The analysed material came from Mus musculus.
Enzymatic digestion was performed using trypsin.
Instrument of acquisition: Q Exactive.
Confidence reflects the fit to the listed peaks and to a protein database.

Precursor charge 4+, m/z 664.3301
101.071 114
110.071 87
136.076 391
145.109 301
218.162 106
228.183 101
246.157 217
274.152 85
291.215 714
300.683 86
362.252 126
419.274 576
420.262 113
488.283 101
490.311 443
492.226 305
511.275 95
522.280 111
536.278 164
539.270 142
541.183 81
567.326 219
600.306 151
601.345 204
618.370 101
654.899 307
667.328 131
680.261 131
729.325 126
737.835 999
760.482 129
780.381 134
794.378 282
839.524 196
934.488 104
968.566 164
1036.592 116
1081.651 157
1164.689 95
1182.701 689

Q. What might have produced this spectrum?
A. (+144.10)-EAGHQGPLHQC(+57.02)DIYQSAQAGAK(+144.10) 99%

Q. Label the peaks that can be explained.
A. 101.071 (immonium Q), 110.071 (immonium H), 136.076 (immonium Y), 145.109 (intact tag), 246.157 (a1), 274.152 (b1), 291.215 (y1), 362.252 (y2), 419.274 (y3), 490.311 (y4), 492.226 (b12³⁺), 511.275 (a4), 536.278 (b9²⁺), 539.270 (b4), 541.183 (int HQC(+57.02)D), 600.306 (b10²⁺), 601.345 (y5-NH3), 618.370 (y5), 667.328 (b5), 729.325 (b12-NH3²⁺), 737.835 (b12²⁺), 794.378 (b13²⁺), 934.488 (b8)

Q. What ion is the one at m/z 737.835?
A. The peak at m/z 737.835 is assigned to b12²⁺, which represents the first 12 residues (EAGHQGPLHQCD), charge 2+.

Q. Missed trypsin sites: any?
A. No missed sites.